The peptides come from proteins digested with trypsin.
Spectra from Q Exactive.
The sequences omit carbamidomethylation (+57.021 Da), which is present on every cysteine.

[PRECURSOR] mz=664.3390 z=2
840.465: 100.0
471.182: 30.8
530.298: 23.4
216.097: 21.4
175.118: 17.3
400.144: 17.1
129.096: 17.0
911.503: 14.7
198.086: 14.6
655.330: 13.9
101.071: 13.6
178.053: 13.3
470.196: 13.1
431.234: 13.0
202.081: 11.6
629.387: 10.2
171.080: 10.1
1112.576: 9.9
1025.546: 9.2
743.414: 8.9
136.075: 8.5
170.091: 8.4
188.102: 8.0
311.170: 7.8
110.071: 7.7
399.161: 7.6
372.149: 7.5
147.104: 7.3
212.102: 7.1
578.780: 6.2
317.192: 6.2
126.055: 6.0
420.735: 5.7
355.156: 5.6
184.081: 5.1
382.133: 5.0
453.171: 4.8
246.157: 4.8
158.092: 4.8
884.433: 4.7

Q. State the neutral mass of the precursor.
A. 1326.663 Da, which is the difference m/z − 1.00728 multiplied by 2.

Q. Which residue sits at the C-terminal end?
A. Arginine, symbol R.

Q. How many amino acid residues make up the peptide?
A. 13 residues long.

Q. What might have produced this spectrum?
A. QSSNAPNVVNAAR
Estimated confidence: very high, 99%

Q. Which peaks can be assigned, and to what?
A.
a1	101.071
y1-NH3	158.092
y1	175.118
a2	188.102
b2-H2O	198.086
internal SN	202.081
internal PN	212.102
b2	216.097
y2	246.157
internal PNV	311.170
y3	317.192
b4-H2O	399.161
b4-NH3	400.144
y8^2+	420.735
y4	431.234
b5-H2O	470.196
b5-NH3	471.182
y5	530.298
prec-H2O^2+	655.330
y7	743.414
y8	840.465
y9	911.503
y10	1025.546
y11	1112.576

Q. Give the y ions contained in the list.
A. y1, y2, y3, y4, y5, y7, y8, y9, y10 and y11.

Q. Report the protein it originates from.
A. Voltage-gated potassium channel subunit beta-1 (Kcnab1, P63143), residues 25 to 37.

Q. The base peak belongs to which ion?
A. At m/z 840.465 the ion is y8, which denotes the last 8 residues (PNVVNAAR), charge 1+.

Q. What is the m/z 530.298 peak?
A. At m/z 530.298: y5, corresponding to the last 5 residues (VNAAR), charge 1+.